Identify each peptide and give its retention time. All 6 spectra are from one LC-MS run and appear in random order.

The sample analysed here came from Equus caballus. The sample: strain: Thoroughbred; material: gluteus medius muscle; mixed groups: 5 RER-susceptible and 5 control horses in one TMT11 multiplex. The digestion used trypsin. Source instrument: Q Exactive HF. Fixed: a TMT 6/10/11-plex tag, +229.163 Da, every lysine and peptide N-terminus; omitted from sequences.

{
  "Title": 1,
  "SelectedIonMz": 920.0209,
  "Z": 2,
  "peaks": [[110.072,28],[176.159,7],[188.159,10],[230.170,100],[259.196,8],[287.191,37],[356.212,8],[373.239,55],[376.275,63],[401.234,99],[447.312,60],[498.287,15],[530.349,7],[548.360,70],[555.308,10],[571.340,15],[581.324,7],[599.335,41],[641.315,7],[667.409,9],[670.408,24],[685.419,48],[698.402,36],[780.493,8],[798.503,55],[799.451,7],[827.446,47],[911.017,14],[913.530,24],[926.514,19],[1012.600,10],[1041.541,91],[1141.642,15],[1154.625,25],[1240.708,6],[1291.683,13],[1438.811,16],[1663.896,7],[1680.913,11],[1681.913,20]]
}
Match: GNPTVEVDLHTAK 99%
Labelled peaks: imm. H (110.072), whole tag (230.170), a(1) (259.196), b(1) (287.191), a(2) (373.239), y(1) (376.275), b(2) (401.234), y(2) (447.312), b(3) (498.287), y(3)-H2O (530.349), y(3) (548.360), a(4) (571.340), b(4)-H2O (581.324), b(4) (599.335), int PTVEVD (641.315), y(4)-H2O (667.409), a(5) (670.408), y(4) (685.419), b(5) (698.402), y(5)-H2O (780.493), y(5) (798.503), a(6) (799.451), b(6) (827.446), prec-H2O 2+ (911.017), y(6) (913.530), b(7) (926.514), y(7) (1012.600), b(8) (1041.541), y(8) (1141.642), b(9) (1154.625), y(9) (1240.708), b(10) (1291.683), y(11) (1438.811)
RT (min): 56.7

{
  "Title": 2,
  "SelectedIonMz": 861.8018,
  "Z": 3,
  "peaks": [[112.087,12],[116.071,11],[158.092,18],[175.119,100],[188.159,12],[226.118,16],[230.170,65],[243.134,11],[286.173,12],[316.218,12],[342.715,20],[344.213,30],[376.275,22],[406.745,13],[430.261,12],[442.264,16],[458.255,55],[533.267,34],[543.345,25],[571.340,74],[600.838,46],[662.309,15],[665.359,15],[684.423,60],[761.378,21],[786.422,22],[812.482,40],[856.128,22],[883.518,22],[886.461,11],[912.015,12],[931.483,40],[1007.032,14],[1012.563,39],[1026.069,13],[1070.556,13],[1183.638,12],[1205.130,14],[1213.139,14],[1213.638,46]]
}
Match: NNLLQAELEELRAVVEQTER 99%
Labelled peaks: imm. R-NH3 (112.087), y(1)-NH3 (158.092), y(1) (175.119), whole tag (230.170), int EL (243.134), a(1) (316.218), b(1) (344.213), a(2) (430.261), b(2) (458.255), y(4) (533.267), a(3) (543.345), b(3) (571.340), y(10) 2+ (600.838), y(5) (662.309), y(11) 2+ (665.359), b(4) (684.423), y(6) (761.378), y(13) 2+ (786.422), b(5) (812.482), prec-NH3 3+ (856.128), b(6) (883.518), y(15) 2+ (886.461), b(14) 2+ (912.015), y(8) (931.483), y(17) 2+ (1007.032), b(7) (1012.563), b(16) 2+ (1026.069), y(9)-NH3 (1070.556), y(10)-NH3 (1183.638)
RT (min): 117.5

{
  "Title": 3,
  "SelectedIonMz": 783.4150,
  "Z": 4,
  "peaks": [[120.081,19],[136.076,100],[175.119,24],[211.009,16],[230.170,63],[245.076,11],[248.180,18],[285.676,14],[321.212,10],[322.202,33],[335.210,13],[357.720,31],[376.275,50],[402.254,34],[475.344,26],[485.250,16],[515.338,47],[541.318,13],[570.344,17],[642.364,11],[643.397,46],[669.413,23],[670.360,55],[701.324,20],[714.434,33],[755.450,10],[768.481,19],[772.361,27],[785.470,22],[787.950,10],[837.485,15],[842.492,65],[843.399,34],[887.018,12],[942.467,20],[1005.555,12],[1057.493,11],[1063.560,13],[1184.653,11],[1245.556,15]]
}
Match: TAIQAAGYPDKVVIGMDVAASEFYR 99%
Labelled peaks: imm. F (120.081), imm. Y (136.076), y(1) (175.119), whole tag (230.170), b(2) (402.254), y(3) (485.250), b(3) (515.338), int PDK (570.344), b(4) (643.397), int PDKV (669.413), y(5) (701.324), b(5) (714.434), int PDKVV (768.481), y(6) (772.361), b(6) (785.470), b(11) 2+ (787.950), b(12) 2+ (837.485), b(7) (842.492), y(7) (843.399), b(13) 2+ (887.018), y(8) (942.467), b(8) (1005.555), y(9) (1057.493), y(17) 2+ (1063.560), y(11) (1245.556)
RT (min): 106.7

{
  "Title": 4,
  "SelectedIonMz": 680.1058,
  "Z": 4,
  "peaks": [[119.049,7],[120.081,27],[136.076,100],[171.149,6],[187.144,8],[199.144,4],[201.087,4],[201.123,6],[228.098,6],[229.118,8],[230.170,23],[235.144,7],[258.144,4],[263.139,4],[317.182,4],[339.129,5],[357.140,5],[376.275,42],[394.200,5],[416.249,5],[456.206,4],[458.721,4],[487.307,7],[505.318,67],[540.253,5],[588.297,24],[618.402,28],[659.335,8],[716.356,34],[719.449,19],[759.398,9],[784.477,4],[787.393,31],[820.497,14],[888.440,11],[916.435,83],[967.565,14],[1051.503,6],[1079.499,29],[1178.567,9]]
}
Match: WGDAGAEYVVESTGVFTTLEK 99%
Labelled peaks: imm. F (120.081), imm. Y (136.076), int VV-CO (171.149), int VV (199.144), int AE (201.087), int VE-CO (201.123), int VE (229.118), whole tag (230.170), int YV-CO (235.144), int TGV (258.144), int YV (263.139), y(1) (376.275), b(1) (416.249), y(2)-H2O (487.307), y(2) (505.318), b(3) (588.297), y(3) (618.402), b(4) (659.335), b(5) (716.356), y(4) (719.449), a(6) (759.398), b(6) (787.393), y(5) (820.497), a(7) (888.440), b(7) (916.435), y(6) (967.565), a(8) (1051.503), b(8) (1079.499), b(9) (1178.567)
RT (min): 117.1

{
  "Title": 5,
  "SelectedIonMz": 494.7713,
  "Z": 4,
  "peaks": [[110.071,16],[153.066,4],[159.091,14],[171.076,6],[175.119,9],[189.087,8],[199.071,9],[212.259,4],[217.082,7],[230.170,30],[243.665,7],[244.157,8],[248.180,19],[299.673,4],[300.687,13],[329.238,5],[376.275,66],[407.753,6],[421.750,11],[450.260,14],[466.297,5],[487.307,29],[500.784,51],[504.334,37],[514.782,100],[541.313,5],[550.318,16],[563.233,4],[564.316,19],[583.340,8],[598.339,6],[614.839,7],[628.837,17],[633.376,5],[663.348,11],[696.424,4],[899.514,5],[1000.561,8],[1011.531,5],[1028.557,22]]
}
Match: VRDLEGEVESEQK 99%
Labelled peaks: int ES-CO (189.087), int ES-H2O (199.071), int ES (217.082), whole tag (230.170), y(2)-NH3 2+ (244.157), b(3) 2+ (300.687), b(1) (329.238), y(1) (376.275), b(5) 2+ (421.750), b(6) 2+ (450.260), y(2)-NH3 (487.307), y(2) (504.334), b(7) 2+ (514.782), b(8) 2+ (564.316), b(3)-NH3 (583.340), b(9) 2+ (628.837), y(3) (633.376), b(10)-H2O 2+ (663.348), b(4)-NH3 (696.424), b(6) (899.514), a(7) (1000.561), b(7)-NH3 (1011.531), b(7) (1028.557)
RT (min): 57.6

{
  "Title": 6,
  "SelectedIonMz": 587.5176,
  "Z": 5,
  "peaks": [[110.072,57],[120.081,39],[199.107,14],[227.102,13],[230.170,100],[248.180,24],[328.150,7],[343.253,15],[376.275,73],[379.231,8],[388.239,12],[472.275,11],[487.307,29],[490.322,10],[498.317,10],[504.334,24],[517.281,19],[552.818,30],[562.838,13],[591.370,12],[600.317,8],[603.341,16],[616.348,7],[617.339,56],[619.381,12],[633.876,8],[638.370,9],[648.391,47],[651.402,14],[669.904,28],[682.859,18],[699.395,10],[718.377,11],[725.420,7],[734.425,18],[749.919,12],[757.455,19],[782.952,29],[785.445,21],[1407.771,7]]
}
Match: SAETEKEMATMKEEFQK 99%
Labelled peaks: imm. F (120.081), whole tag (230.170), y(1) (376.275), b(2) (388.239), y(2)-NH3 (487.307), y(2) (504.334), b(3) (517.281), b(6) 2+ (552.818), b(4)-H2O (600.317), int EKE (616.348), b(7) 2+ (617.339), y(6) 2+ (633.876), y(3) (651.402), b(8) 2+ (682.859), y(7) 2+ (699.395), b(9) 2+ (718.377), y(8) 2+ (749.919), y(9) 2+ (785.445)
RT (min): 72.5